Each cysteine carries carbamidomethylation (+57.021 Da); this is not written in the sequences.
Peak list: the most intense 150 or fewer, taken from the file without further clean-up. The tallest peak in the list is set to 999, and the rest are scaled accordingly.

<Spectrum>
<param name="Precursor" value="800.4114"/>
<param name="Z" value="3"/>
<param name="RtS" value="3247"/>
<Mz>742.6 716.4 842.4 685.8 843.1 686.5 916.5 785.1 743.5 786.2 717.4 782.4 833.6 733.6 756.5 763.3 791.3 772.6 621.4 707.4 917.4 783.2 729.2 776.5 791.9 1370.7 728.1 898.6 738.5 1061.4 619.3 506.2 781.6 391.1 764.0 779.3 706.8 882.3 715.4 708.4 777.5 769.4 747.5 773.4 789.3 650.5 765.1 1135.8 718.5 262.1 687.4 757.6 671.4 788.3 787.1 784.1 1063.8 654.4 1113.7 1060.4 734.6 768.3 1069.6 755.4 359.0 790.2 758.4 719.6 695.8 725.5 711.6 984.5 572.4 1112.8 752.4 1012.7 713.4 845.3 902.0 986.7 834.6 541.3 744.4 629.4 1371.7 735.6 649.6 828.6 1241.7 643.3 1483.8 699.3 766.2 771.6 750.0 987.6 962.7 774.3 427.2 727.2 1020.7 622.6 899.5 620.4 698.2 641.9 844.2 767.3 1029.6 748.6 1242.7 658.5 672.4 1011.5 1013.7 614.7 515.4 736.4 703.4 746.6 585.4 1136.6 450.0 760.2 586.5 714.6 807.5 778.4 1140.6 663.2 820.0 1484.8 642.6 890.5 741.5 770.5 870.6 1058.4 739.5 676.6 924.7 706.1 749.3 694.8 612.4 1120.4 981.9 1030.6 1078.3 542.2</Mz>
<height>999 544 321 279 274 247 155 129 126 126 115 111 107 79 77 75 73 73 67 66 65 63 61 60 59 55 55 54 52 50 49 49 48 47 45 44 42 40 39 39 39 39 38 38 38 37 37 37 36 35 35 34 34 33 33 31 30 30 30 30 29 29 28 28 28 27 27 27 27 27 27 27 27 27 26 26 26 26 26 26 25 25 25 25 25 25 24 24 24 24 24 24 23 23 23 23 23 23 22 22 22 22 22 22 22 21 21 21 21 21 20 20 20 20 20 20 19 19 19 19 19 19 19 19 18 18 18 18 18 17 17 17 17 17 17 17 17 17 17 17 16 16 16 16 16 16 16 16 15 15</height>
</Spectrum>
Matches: {"AALSDAELGRWAELLSPLDESR": 0.99}
Elemental formula: C104H167N29O36; Precursor mass error: -0.2 ppm; Intensity explained: 39%; Bonds covered: 9 of 21; Order not fixed by the main ion series: A1-R10, W11-A12, L15-S16, S21-R22
Assigned peaks: 262.1: y2 | 391.1: y3 | 506.2: y4 | 619.3: y5 | 716.4: y6 | 916.5: y8 | 1029.6: y9 | 984.5: b10 | 1241.7: b12 | 1370.7: b13 | 685.8: b13++ | 1483.8: b14 | 742.6: b14++ | 842.4: b16++ | 833.6: b16-H2O++ | 620.4: y5 iso1 | 717.4: y6 iso1 | 917.4: y8 iso1 | 1030.6: y9 iso1 | 1242.7: b12 iso1 | 1371.7: b13 iso1 | 1484.8: b14 iso1

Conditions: The sample: run type: standard; material: synthetic tryptic peptide pool. MS/MS on Orbitrap Fusion ETD, fragmentation by CID. Low-resolution MS/MS; allow 0.5 m/z on fragment masses. These are synthetic peptides, not a digest.